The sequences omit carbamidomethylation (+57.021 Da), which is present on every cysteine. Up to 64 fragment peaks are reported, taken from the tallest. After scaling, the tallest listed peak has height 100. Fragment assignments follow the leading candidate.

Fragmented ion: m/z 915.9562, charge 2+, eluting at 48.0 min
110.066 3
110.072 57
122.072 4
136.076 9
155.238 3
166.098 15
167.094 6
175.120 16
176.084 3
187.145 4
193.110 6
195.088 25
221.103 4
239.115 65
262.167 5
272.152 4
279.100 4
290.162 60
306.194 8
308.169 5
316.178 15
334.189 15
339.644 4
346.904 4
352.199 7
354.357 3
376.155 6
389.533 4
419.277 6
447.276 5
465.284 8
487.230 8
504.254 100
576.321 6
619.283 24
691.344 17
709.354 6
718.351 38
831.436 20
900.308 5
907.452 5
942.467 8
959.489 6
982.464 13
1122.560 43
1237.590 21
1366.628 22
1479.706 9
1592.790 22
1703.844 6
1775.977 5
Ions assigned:
imm H: 110.072
imm Y: 136.076
y1: 175.120
b2-18: 221.103
b2: 239.115
int. DY: 279.100
b3-18: 334.189
b3: 352.199
b4-18: 447.276
b4: 465.284
y4-17: 487.230
y4: 504.254
b5-18: 576.321
y5: 619.283
b6-18: 691.344
b6: 709.354
y6: 718.351
y7: 831.436
y8-17: 942.467
y8: 959.489
b8-18: 982.464
y9: 1122.560
y10: 1237.590
y11: 1366.628
y12: 1479.706
y13: 1592.790
First choice: HTLLEDYQIVDNSQR
Assignment confidence: secure, 99%
Not ruled out: none
Mods: none | Chemical formula: C78H123N23O28 | Monoisotopic mass: 1829.8908 Da | Mass error: +3.9 ppm | Intensity explained: 72% | Protein: Spartin (SPART, Q8N0X7) | Taxon: Homo sapiens | Neutral mass: 1829.898 Da | Residues whose order the peaks leave open: H1-T2, N12-Q14

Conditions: Species sampled: Homo sapiens. The peptide ions were fragmented by HCD.